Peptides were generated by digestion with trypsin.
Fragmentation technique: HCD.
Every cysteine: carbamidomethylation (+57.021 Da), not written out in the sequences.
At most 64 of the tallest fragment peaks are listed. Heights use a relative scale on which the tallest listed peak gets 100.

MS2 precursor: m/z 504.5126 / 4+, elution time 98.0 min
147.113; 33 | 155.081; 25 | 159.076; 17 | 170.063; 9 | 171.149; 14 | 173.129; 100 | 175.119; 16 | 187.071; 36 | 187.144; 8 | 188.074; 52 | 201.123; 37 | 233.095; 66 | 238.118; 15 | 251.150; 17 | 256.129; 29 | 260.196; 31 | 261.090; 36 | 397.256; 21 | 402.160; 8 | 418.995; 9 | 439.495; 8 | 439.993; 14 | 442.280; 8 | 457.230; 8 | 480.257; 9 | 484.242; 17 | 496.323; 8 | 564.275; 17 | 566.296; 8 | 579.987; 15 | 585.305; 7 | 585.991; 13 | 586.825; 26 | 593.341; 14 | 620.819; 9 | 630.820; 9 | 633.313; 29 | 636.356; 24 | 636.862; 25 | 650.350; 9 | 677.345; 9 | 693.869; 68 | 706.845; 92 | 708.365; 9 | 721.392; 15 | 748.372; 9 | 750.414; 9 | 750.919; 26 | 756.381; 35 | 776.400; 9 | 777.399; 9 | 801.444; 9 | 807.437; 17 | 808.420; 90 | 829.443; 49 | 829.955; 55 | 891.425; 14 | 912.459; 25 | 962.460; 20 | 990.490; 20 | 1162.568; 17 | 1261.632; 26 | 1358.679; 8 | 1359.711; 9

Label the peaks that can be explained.
147.113: y1; 260.196: y2; 397.256: y3; 496.323: y4; 586.825: y9²⁺; 636.356: y10²⁺; 693.869: y11²⁺; 750.414: y12²⁺; 829.443: y14²⁺; 261.090: b2; 233.095: a2; 238.118: internal PGT-H2O; 256.129: internal PGT; 484.242: internal PGTID; 636.862: y10²⁺ isotope

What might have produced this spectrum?
MEPGTIDVIRYDEVHLK (99%)

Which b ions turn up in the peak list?
b2.

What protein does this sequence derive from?
Endonuclease/exonuclease/phosphatase domain-containing protein (B9G79_07425, A0A1Z3N7I2, Bdellovibrio bacteriovorus), residues 322 to 338.

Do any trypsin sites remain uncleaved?
Number missed: 1, directly after R10.